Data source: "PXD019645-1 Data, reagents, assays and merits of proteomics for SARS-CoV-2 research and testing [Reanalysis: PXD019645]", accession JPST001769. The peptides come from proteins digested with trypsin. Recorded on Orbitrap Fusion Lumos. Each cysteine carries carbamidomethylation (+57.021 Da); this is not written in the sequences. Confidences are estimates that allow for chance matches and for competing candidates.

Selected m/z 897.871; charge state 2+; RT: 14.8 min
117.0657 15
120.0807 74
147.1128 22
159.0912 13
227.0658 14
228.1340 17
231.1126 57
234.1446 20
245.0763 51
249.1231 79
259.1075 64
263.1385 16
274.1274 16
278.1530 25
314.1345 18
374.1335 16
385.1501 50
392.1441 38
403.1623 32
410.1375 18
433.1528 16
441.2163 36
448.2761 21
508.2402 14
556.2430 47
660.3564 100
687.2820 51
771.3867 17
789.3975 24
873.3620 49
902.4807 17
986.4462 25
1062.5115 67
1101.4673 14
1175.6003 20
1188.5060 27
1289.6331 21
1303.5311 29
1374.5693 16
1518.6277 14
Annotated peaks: y1 +K 147.1128; y2 +M 278.1530; y3 +Y 441.2163; y4 +D 556.2430; y5 +M 687.2820; y6 +W 873.3620; y7 +L 986.4462; y8 +D 1101.4673; y9 +S 1188.5060; y10 +D 1303.5311; y11 +A 1374.5693; y13 +GS 1518.6277; b2-H2O 259.1075; b4-H2O 403.1623; a2 249.1231; internal-MDY 410.1375; internal-WMD 433.1528; immonium F 120.0807; immonium W 159.0912
ID: EFGSADSDLWMDYMK
Confidence: firm, 99%
Modifications: none; Formula: C79H111N17O27S2; Monoisotopic mass: 1793.7277 Da; Precursor neutral mass: 1793.727 Da; Stretches of unproven order: E1-F2, G3-S4